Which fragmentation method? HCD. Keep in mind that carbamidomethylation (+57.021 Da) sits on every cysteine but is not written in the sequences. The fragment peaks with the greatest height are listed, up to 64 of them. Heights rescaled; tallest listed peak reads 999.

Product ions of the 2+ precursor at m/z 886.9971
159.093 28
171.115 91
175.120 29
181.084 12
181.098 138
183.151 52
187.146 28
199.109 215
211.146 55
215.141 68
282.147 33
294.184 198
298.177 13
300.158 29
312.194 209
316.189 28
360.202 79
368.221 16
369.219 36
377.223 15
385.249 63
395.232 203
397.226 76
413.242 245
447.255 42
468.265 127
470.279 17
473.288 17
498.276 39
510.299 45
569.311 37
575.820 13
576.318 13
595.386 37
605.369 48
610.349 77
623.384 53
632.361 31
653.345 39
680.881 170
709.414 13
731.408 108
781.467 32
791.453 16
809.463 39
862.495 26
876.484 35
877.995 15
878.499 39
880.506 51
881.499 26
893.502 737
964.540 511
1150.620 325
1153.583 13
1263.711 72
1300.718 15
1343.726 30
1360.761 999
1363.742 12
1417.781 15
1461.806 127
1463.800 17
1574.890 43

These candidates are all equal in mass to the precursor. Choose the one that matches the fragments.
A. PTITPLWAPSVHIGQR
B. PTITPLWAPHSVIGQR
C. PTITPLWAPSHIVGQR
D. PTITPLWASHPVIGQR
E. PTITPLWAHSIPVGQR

Option A: PTITPLWAPSVHIGQR. b and y ions matched in the spectrum: 25 for A, 23 for B, 22 for C, 23 for D and 21 for E.

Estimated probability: 0.99
Peak labels:
imm(W): 159.093
a2: 171.115
y1: 175.120
b2-H2O: 181.098
internal PL-CO: 183.151
internal TI-CO: 187.146
b2: 199.109
internal PL: 211.146
internal TI: 215.141
b3-H2O: 294.184
internal TIT-H2O: 298.177
b3: 312.194
internal TIT: 316.189
y3: 360.202
a4: 385.249
b4-H2O: 395.232
internal PLW: 397.226
b4: 413.242
y8 2+: 447.255
internal PLWA: 468.265
y4: 473.288
internal TPLW: 498.276
b5: 510.299
y10 2+: 575.820
y10 2+ 13C: 576.318
a6: 595.386
b6-H2O: 605.369
y5: 610.349
b6: 623.384
y11 2+: 632.361
y12 2+: 680.881
y6: 709.414
y13 2+: 731.408
a7: 781.467
b7-H2O: 791.453
b7: 809.463
b8-H2O: 862.495
y8-NH3: 876.484
precursor-H2O 2+: 877.995
b8: 880.506
y8: 893.502
y9: 964.540
y10: 1150.620
y11: 1263.711
b12: 1300.718
y12-NH3: 1343.726
y12: 1360.761
y13: 1461.806
y14: 1574.890